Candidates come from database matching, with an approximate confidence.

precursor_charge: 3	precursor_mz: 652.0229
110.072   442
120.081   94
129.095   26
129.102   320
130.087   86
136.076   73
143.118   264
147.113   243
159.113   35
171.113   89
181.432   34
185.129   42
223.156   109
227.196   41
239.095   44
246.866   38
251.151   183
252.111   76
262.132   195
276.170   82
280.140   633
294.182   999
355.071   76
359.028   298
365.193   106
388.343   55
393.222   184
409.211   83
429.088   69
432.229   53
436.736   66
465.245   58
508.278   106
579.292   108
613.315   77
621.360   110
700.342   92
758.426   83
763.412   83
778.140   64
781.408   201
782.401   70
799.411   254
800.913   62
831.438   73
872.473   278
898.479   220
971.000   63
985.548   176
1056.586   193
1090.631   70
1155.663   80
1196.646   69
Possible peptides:
1. AAHLGYSVVAINHIVDFK (very strong, 99%)
Modifications: none
Molecular formula: C91H140N24O24
Calculated mass: 1953.0472 Da
Matched intensity: 80%
Protein: Ribonuclease P protein subunit p30 (RPP30, P78346)
Position in protein: 25-42
Protein's organism: Homo sapiens
Observed mass: 1953.047 Da
Order taken from the database: A1-H3, G5-Y6
Fragment matches: Imm-H (110.072); Imm-F (120.081); y1-H2O (129.102); y1-NH3 (130.087); Imm-Y (136.076); internal LG-CO (143.118); y1 (147.113); internal LG (171.113); internal AI (185.129); internal HL-CO (223.156); internal HL (251.151); internal NH (252.111); b3-H2O (262.132); y2-H2O (276.170); b3 (280.140); y2 (294.182); internal INH (365.193); b4 (393.222); y3 (409.211); b5-H2O (432.229); y7^2+ (436.736); internal HIVD (465.245); y4 (508.278); b6 (613.315); y5 (621.360); b7 (700.342); y6 (758.426); b8 (799.411); y7 (872.473); b9 (898.479); y8 (985.548); y9 (1056.586); y10 (1155.663); b12 (1196.646)

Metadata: The biological source of the sample is Homo sapiens. How were the ions fragmented? By HCD.